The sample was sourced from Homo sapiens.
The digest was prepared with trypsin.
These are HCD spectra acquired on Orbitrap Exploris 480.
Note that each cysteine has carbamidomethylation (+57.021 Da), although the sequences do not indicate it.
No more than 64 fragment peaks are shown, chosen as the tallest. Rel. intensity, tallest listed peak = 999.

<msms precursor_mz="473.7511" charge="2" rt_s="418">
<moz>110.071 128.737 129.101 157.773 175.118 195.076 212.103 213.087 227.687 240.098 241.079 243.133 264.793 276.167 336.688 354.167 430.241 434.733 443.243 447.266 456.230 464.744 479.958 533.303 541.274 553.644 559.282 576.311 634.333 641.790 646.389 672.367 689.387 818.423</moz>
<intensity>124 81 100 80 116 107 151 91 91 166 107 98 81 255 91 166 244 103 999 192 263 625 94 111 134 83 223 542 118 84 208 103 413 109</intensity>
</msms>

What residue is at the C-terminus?
R (arginine).

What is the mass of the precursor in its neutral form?
By the relation M = (m/z − 1.00728) × 2, M is 945.488 Da.

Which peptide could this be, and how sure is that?
QELEK(+43.01)TR, 90%

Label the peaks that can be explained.
precursor-18^2 464.744 | y4 576.311 | y5 689.387 | y2 276.167 | y3-17 430.241 | y4-17 559.282 | y3 447.266 | b3-17 354.167 | b2-18 240.098 | y1 175.118 | y6 818.423 | b2-17 241.079 | y5-17 672.367 | int. EL 243.133 | y5-17^2 336.688

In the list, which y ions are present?
y1, y2, y3, y4, y5 and y6.

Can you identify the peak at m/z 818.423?
The ion at m/z 818.423 is y6, corresponding to the last 6 residues (ELEKTR), charge 1+.